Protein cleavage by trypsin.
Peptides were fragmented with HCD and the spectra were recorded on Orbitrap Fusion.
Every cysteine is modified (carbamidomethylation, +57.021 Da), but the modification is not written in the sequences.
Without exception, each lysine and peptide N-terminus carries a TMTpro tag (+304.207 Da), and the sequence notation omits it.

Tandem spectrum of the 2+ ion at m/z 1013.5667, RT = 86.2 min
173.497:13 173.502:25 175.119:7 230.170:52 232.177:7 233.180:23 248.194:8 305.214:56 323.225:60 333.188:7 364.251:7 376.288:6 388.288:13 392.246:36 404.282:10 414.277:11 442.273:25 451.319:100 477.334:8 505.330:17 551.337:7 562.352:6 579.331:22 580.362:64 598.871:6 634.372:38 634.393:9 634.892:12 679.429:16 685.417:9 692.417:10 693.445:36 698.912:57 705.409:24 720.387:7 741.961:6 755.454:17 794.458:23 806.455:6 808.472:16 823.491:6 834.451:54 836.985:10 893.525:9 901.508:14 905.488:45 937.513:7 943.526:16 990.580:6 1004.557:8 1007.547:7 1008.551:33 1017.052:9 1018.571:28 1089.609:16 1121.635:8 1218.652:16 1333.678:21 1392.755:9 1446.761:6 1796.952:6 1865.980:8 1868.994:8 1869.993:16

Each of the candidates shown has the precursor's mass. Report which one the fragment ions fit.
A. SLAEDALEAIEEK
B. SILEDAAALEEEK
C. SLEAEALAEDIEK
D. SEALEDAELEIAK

C, SLEAEALAEDIEK. In terms of matched b and y ions, the counts are 8 for A, 6 for B, 19 for C and 4 for D.

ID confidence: 0.99
Annotated peaks: 451.319: y1, 580.362: y2, 305.214: intact tag, 834.451: b5, 905.488: b6, 634.372: b3, 392.246: b1, 693.445: y3, 1008.551: y6, 1018.571: b7, 705.409: b4, 1333.678: b10, 505.330: b2, 808.472: y4, 1089.609: b8, 1218.652: b9, 1392.755: y10, 477.334: a2, 1004.557: parent-H2O++, 1121.635: y7, 937.513: y5, 364.251: a1, 806.455: a5, 562.352: y2-H2O, 990.580: a7, 1446.761: b11